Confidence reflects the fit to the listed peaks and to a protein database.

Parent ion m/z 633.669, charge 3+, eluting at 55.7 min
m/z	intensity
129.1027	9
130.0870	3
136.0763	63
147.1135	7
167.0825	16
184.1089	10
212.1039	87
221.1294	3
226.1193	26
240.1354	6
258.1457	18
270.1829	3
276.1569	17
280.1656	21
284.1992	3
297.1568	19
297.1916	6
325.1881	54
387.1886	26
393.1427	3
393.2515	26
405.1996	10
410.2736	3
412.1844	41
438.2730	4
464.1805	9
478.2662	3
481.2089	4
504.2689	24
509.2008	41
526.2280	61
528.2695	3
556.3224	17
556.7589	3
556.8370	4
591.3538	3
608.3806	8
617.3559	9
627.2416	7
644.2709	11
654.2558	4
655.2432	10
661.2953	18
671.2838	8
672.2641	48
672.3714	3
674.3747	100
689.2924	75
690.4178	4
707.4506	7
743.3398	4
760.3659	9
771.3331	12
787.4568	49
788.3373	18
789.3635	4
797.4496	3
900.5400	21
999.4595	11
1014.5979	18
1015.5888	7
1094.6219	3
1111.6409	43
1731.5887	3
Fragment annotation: y1 at 147.11; y2 at 276.16; y3 at 405.20; y4 at 504.27; y5 at 617.36; y6 at 674.37; y7 at 787.46; y8 at 900.54; y10 at 1111.64; y10^2 at 556.32; b2 at 226.12; b3 at 297.16; b4 at 412.18; b5 at 526.23; b6 at 689.29; b9 at 999.46; y1-H2O at 129.10; y1-NH3 at 130.09; y2-H2O at 258.15; y3-H2O at 387.19; y10-NH3 at 1094.62; b5-NH3 at 509.20; b6-H2O at 671.28; b6-NH3 at 672.26; b7-NH3 at 771.33; a6 at 661.30; int(PN-CO) at 184.11; int(PN) at 212.10; int(GLV) at 270.18; int(LLG) at 284.20; int(PNL) at 325.19; int(DNY) at 393.14; int(PNLL) at 438.27; int(ADNY) at 464.18; int(PNLLGL) at 608.38; Y immonium at 136.08
Likeliest peptide: PQADNYVPNLLGLVEEK (0.99)
Intensity explained: 82%
Source protein: Outer dynein arm-docking complex subunit 3 (ODAD3, A5D8V7)
Residues: 490-506
Precursor neutral mass: 1897.985 Da

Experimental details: Source species: Homo sapiens. The experiment used HCD for fragmentation.